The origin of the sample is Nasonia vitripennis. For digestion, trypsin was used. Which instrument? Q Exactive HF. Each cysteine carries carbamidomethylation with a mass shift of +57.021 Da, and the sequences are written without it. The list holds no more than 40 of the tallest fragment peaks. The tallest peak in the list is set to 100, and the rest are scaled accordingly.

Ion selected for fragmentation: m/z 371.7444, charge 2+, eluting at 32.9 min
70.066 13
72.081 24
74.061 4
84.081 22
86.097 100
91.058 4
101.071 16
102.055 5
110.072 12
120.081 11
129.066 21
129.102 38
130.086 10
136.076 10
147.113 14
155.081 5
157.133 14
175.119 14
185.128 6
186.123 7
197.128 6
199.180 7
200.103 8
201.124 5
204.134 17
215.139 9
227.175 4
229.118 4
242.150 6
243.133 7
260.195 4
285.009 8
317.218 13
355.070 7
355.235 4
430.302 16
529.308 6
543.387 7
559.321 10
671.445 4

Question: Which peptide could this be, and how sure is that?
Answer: AGAIIIGK (confidence 99%)

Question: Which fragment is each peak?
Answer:
84.081 → imm(K-17)
86.097 → imm(L/I)
101.071 → a2
129.066 → b2
129.102 → y1-18
130.086 → y1-17
147.113 → y1
157.133 → internal AI-28
185.128 → internal AI
186.123 → y2-18
199.180 → internal II-28
200.103 → b3
204.134 → y2
227.175 → internal II
242.150 → internal GAI
317.218 → y3
355.235 → internal GAII
430.302 → y4
543.387 → y5
671.445 → y7

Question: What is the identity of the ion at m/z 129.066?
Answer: mz=129.066; ion=b2; description=the first 2 residues (AG), charge 1+